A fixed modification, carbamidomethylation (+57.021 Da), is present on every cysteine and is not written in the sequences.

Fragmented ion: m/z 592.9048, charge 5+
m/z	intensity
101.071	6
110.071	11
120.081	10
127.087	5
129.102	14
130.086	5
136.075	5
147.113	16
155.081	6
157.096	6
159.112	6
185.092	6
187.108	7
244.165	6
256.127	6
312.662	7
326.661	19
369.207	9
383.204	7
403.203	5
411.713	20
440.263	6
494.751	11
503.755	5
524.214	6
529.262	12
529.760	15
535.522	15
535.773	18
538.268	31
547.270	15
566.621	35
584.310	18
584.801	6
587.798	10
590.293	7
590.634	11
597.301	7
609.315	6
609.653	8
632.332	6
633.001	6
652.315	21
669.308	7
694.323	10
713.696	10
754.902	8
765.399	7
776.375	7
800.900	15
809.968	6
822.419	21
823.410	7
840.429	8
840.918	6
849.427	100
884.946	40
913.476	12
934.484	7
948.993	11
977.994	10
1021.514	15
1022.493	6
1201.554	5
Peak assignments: 147.113 y1 +K, 800.900 y13²⁺, 849.427 y14²⁺ +P, 566.621 y14³⁺, 884.946 y15²⁺ +A, 590.293 y15³⁺, 934.484 y16²⁺ +V, 977.994 y17²⁺ +S, 1021.514 y18²⁺ +S, 713.696 y19³⁺ +P, 652.315 b7, 326.661 b7²⁺, 765.399 b8 +L, 383.204 b8²⁺, 822.419 b9 +G, 411.713 b9²⁺, 503.755 b11²⁺ +PS, 547.270 b12²⁺ +S, 129.102 y1-H2O, 130.086 y1-NH3, 840.429 y14-H2O²⁺, 840.918 y14-NH3²⁺, 403.203 b9-NH3²⁺, 494.751 b11-H2O²⁺, 538.268 b12-H2O²⁺, 587.798 b13-H2O²⁺, 127.087 internal-GP-CO, 155.081 internal-GP, 157.096 internal-PS-CO, 159.112 internal-SV-CO, 185.092 internal-PS, 187.108 internal-SV, 256.127 internal-APS, 101.071 immonium Q, 110.071 immonium H, 120.081 immonium F
Candidate: KGGHSGQLGPSSVAPSFRPEDELEHLTK
Assignment confidence: strong
Modified residues: none; Elemental formula: C128H202N38O43; Theoretical neutral mass: 2959.4788 Da; Mass error: +3.0 ppm; Backbone bonds with an ion: 10 of 27; Protein: Lipoma-preferred partner (LPP, Q93052); Position in protein: 371-398; Precursor neutral mass: 2959.488 Da

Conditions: Taxonomy: Homo sapiens. MS/MS fragmentation: HCD.